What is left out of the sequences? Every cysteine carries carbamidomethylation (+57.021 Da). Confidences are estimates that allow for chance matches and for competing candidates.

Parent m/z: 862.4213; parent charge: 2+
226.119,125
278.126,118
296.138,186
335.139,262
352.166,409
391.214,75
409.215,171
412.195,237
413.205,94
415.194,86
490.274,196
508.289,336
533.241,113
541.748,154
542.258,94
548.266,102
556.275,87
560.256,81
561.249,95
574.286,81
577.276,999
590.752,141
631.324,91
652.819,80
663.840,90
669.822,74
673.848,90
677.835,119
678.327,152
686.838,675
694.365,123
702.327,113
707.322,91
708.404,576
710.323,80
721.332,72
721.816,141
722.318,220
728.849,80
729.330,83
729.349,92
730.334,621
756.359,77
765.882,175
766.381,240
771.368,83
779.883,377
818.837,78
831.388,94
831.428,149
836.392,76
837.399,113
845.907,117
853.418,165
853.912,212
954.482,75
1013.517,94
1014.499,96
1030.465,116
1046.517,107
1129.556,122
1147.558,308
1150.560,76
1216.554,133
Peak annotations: 352.166 is y2; 577.276 is y4; 678.327 is y5; 1030.465 is y8; 1216.554 is y9; 296.138 is b3; 409.215 is b4; 508.289 is b5; 694.365 is b6; 831.428 is b7; 1046.517 is b9; 1147.558 is b10; 574.286 is b10^2+; 686.838 is b12^2+; 779.883 is b13^2+; 560.256 is y4-NH3; 278.126 is b3-H2O; 391.214 is b4-H2O; 490.274 is b5-H2O; 1129.556 is b10-H2O; 677.835 is b12-H2O^2+; 771.368 is b13-NH3^2+; 853.418 is precursor-H2O^2+; 853.912 is precursor-NH3^2+; 226.119 is internal PQ; 412.195 is internal PQW
Ranking:
1) GHTLVWHSQTPQWF (prob. 99%)
Formula: C82H110N22O20; Calculated mass: 1722.8267 Da; Mass error: +0.8 ppm; Explained intensity: 53%; Cleavages seen: 9 of 13; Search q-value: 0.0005; Taxon: Acetivibrio thermocellus; Measured neutral mass: 1722.828 Da; Peptide ends: one end was not made by the enzyme; Order not fixed by the main ion series: G1-T3, S8-Q9, P11-Q12

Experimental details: The biological source of the sample is Acetivibrio thermocellus DSM 2360. Sample details: strain: DSM 2360; material: secretome; medium: MTC medium with cellobiose. Protease for the digest: trypsin. The data come from timsTOF HT.